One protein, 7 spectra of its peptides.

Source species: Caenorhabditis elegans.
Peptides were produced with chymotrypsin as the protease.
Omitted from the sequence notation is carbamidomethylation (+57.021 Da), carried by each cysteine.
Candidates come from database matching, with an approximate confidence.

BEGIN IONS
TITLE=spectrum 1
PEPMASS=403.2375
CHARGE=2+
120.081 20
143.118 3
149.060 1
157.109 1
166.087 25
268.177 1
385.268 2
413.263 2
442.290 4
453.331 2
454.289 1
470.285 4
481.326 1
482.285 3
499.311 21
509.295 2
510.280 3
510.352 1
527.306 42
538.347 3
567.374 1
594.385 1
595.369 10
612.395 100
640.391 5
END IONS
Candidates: {"RKGAGGIF": "secure"}
Explained peaks: 120.081 is Imm-F; 166.087 is y1+; 268.177 is b2-NH3+; 385.268 is a4+; 413.263 is b4+; 442.290 is a5+; 470.285 is b5+; 499.311 is a6+; 509.295 is b6-H2O+; 510.280 is b6-NH3+; 527.306 is b6+; 612.395 is a7+; 640.391 is b7+

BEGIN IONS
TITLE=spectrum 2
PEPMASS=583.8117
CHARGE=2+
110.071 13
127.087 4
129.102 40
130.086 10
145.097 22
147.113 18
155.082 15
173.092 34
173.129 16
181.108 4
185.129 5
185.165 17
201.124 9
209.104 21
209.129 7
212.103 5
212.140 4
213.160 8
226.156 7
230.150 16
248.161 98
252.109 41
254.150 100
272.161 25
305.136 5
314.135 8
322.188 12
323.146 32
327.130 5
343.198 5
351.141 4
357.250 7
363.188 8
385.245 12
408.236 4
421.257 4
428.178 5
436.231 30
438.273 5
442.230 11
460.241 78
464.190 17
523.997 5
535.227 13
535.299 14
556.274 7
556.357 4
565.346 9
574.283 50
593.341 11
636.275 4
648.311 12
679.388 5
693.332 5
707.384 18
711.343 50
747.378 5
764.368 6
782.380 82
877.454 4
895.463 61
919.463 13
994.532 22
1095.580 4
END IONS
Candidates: {"ATVIAHNPDTK": "secure"}
Explained peaks: 110.071 is Imm-H; 129.102 is y1-H2O+; 130.086 is y1-NH3+; 145.097 is a2+; 147.113 is y1+; 155.082 is b2-H2O+; 173.092 is b2+; 173.129 is int TV-CO; 181.108 is int AH-CO; 185.129 is int IA; 185.165 is int VI-CO; 201.124 is int TV; 209.104 is int AH; 212.103 is int NP; 213.160 is int VI; 230.150 is y2-H2O+; 248.161 is y2+; 252.109 is int HN; 254.150 is b3-H2O+; 272.161 is b3+; 314.135 is int PDT; 322.188 is int IAH; 323.146 is int AHN; 327.130 is int NPD; 357.250 is a4+; 363.188 is y3+; 385.245 is b4+; 421.257 is int VIAH; 428.178 is int NPDT; 436.231 is int IAHN; 438.273 is b5-H2O+; 442.230 is y4-H2O+; 460.241 is y4+; 464.190 is int HNPD; 556.274 is y5-H2O+; 565.346 is a6+; 574.283 is y5+; 593.341 is b6+; 679.388 is a7+; 693.332 is y6-H2O+; 707.384 is b7+; 711.343 is y6+; 764.368 is y7-H2O+; 782.380 is y7+; 877.454 is y8-H2O+; 895.463 is y8+; 919.463 is b9+; 994.532 is y9+; 1095.580 is y10+

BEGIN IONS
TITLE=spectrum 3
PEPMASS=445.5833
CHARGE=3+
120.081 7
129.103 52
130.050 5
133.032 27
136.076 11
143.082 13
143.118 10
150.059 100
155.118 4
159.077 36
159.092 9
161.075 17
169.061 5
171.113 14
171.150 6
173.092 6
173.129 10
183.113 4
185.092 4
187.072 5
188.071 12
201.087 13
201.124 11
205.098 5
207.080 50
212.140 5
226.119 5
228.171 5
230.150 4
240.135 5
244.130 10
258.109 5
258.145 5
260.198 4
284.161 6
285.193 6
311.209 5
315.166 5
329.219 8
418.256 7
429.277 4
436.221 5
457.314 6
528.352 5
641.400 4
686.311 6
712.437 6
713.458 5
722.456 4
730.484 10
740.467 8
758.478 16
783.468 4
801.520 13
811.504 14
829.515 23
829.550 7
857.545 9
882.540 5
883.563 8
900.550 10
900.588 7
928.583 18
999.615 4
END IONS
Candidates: {"KTVKTTVVAAEGM": "secure"}
Explained peaks: 150.059 is y1+; 207.080 is y2+; 212.140 is b2-H2O+; 230.150 is b2+; 258.109 is int AEG; 311.209 is b3-H2O+; 329.219 is b3+; 429.277 is b8++; 457.314 is b4+; 641.400 is b6-H2O+; 730.484 is a7+; 740.467 is b7-H2O+; 758.478 is b7+; 829.550 is a8+; 857.545 is b8+; 900.588 is a9+; 928.583 is b9+; 999.615 is b10+

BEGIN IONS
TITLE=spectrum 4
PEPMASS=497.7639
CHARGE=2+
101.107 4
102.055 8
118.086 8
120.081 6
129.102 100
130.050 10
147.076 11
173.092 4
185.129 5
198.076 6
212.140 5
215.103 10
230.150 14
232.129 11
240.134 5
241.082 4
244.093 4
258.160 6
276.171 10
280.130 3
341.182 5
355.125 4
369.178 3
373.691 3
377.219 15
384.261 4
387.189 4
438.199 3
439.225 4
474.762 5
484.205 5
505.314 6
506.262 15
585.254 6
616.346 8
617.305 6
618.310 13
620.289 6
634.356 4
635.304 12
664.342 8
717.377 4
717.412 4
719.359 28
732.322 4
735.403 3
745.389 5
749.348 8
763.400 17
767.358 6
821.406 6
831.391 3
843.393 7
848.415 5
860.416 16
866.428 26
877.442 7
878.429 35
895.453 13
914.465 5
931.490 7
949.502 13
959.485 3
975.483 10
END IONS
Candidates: {"KFTKEENV": "secure"}
Explained peaks: 101.107 is a1+; 102.055 is Imm-E; 118.086 is y1+; 120.081 is Imm-F; 215.103 is y2-NH3+; 232.129 is y2+; 258.160 is b2-H2O+; 276.171 is b2+; 369.178 is int KEE-H2O; 373.691 is b6-NH3++; 377.219 is b3+; 387.189 is int KEE; 439.225 is b7++; 505.314 is b4+; 506.262 is int FTKE; 616.346 is b5-H2O+; 618.310 is y5+; 634.356 is b5+; 719.359 is y6+; 735.403 is a6+; 745.389 is b6-H2O+; 763.400 is b6+; 848.415 is y7-H2O+; 860.416 is b7-NH3+; 866.428 is y7+; 877.442 is b7+

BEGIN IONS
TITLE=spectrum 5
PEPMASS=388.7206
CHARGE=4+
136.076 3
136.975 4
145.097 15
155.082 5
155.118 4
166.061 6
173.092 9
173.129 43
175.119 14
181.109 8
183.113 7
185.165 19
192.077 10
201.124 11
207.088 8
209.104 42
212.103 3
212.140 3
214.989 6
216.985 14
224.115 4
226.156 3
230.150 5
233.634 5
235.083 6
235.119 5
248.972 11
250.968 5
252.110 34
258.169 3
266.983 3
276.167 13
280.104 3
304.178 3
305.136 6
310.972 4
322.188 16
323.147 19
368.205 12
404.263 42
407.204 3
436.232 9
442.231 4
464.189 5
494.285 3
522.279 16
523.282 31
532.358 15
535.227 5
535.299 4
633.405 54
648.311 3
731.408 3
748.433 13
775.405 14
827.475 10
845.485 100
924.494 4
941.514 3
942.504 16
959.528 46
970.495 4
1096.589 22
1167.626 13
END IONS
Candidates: {"ATVIAHNPDTKKTR": "secure"}
Explained peaks: 145.097 is a2+; 155.082 is b2-H2O+; 173.092 is b2+; 173.129 is int TV-CO; 175.119 is y1+; 181.109 is int AH-CO; 183.113 is int TV-H2O; 201.124 is int TV; 209.104 is int AH; 212.103 is int NP; 212.140 is int TK-H2O; 224.115 is int HN-CO; 230.150 is int TK; 252.110 is int HN; 258.169 is y4-NH3++; 276.167 is y2+; 322.188 is int IAH; 323.147 is int AHN; 404.263 is y3+; 436.232 is int IAHN; 442.231 is int PDTK; 464.189 is int HNPD; 494.285 is y13+++; 532.358 is y4+; 633.405 is y5+; 731.408 is y6-NH3+; 748.433 is y6+; 827.475 is y7-H2O+; 845.485 is y7+; 941.514 is y8-H2O+; 942.504 is y8-NH3+; 959.528 is y8+; 1096.589 is y9+; 1167.626 is y10+

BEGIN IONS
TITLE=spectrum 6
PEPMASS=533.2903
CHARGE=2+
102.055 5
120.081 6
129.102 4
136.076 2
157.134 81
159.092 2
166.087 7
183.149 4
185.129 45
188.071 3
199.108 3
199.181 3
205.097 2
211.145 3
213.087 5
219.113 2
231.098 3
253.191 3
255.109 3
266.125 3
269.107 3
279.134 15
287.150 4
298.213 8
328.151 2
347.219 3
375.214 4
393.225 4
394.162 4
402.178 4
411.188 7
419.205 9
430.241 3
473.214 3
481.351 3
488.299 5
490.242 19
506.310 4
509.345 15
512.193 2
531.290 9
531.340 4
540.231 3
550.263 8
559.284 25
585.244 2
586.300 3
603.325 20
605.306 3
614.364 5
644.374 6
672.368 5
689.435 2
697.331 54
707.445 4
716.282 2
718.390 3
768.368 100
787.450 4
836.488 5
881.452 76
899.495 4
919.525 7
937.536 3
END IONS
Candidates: {"AIIAFRDPY": "secure"}
Explained peaks: 120.081 is Imm-F; 136.076 is Imm-Y; 157.134 is a2+; 185.129 is b2+; 213.087 is int DP; 219.113 is int AF; 279.134 is y2+; 298.213 is b3+; 375.214 is int AFR; 394.162 is y3+; 419.205 is int FRD; 488.299 is int IAFR; 490.242 is int AFRD; 550.263 is y4+; 697.331 is y5+; 768.368 is y6+; 787.450 is b7+; 881.452 is y7+

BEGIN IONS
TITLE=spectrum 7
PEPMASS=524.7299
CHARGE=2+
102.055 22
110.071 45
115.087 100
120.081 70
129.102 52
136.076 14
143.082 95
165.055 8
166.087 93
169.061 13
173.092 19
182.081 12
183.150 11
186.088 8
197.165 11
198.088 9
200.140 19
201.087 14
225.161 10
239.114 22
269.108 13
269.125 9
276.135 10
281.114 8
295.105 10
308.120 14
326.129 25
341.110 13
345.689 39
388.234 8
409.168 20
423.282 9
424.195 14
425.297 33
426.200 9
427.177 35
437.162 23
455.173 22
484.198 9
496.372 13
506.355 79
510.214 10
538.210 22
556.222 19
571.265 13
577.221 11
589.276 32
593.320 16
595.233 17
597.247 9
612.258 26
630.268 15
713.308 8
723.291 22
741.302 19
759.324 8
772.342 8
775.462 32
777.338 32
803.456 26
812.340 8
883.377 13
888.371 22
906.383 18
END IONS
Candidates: {"AAEGMHTGQF": "secure"}
Explained peaks: 102.055 is Imm-E; 110.071 is Imm-H; 115.087 is a2+; 120.081 is Imm-F; 143.082 is b2+; 166.087 is y1+; 276.135 is y2-H2O+; 326.129 is int GMH; 424.195 is int HTGQ; 427.177 is int GMHT; 455.173 is int EGMH; 571.265 is y5-H2O+; 589.276 is y5+; 597.247 is b6+; 759.324 is y7-H2O+; 777.338 is y7+; 883.377 is b9+; 888.371 is y8-H2O+; 906.383 is y8+

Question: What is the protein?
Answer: Large ribosomal subunit protein uL2 (rpl-8, Q9XVF7).

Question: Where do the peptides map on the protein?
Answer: RKGAGGIF (9-16), AIIAFRDPY (59-67), KTVKTTVVAAEGM (70-82), AAEGMHTGQF (78-87), ATVIAHNPDTK (134-144), ATVIAHNPDTKKTR (134-147), KFTKEENV (253-260).

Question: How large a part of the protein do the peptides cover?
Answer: That is 57 of 260 residues, so 22%.